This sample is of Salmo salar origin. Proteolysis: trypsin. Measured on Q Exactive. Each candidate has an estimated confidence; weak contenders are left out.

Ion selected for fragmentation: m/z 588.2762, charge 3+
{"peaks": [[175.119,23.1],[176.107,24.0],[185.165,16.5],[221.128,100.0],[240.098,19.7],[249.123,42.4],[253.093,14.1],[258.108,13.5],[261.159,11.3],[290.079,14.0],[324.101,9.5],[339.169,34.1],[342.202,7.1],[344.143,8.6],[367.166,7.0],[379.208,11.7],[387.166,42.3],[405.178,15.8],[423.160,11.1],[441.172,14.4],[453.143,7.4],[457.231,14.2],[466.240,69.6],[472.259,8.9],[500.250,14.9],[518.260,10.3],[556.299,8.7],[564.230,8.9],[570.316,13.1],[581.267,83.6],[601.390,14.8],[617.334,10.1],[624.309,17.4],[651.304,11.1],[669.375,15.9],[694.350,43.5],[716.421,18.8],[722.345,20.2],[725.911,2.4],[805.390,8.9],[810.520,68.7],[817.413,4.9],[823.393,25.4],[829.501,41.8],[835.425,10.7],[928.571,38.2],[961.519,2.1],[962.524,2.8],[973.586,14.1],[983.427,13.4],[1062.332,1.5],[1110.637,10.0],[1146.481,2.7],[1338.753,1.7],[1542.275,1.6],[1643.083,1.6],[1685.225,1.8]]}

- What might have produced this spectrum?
  1. EQFLVYC(+57.02)EIDSFGR [99%]

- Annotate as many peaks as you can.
  y1 (175.12) | b2-H2O (240.10) | b2 (258.11) | FL internal (261.16) | C(+57.02)E internal (290.08) | YC(+57.02) internal (324.10) | y6-NH3 2+ (339.17) | y3 (379.21) | b3-H2O (387.17) | b3 (405.18) | YC(+57.02)E internal (453.14) | y4 (466.24) | b4-H2O (500.25) | b4 (518.26) | y5 (581.27) | b5 (617.33) | y6 (694.35) | y7-H2O (805.39) | y7 (823.39) | y8 (983.43) | y9 (1146.48)

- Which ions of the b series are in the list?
  b2, b3, b4 and b5.

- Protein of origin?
  ribonuclease H (LOC106609923, A0ABM3F5J3), residues 238 to 251; number of other genes with the same peptide: 1.

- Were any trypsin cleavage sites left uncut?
  No site was missed.

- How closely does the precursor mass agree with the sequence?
  The expected m/z is 588.2750, making the error +2.0 ppm.